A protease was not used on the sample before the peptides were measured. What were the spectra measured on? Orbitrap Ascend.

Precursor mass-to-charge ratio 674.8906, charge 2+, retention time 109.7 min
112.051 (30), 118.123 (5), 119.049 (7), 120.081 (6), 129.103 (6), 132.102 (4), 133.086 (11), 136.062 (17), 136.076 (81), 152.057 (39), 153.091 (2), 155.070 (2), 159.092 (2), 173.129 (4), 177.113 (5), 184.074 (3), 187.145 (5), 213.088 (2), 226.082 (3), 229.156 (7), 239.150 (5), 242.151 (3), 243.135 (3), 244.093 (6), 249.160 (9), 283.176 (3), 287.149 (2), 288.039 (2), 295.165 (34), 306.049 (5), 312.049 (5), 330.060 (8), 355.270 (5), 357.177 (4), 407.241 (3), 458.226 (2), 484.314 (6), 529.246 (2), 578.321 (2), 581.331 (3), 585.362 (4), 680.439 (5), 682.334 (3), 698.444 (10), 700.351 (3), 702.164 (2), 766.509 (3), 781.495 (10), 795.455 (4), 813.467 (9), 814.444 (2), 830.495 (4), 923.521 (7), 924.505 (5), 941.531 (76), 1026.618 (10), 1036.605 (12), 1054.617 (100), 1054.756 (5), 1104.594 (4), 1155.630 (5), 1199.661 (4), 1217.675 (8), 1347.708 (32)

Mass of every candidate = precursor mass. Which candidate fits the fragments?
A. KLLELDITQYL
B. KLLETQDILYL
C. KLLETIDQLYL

Which one? C, KLLETIDQLYL. Ion matches (b and y): 6 for A, 8 for B and 11 for C.

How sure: very strong, 99%
Annotation:
132.102	y1
295.165	y2
355.270	b3
484.314	b4
585.362	b5
698.444	b6
813.467	b7
407.241	b7++
941.531	b8
1054.617	b9
1217.675	b10
680.439	b6-H2O
795.455	b7-H2O
923.521	b8-H2O
924.505	b8-NH3
1036.605	b9-H2O
1199.661	b10-H2O
1026.618	a9
242.151	int QL
243.135	int LE
244.093	int DQ
357.177	int IDQ
458.226	int TIDQ
136.076	imm(Y)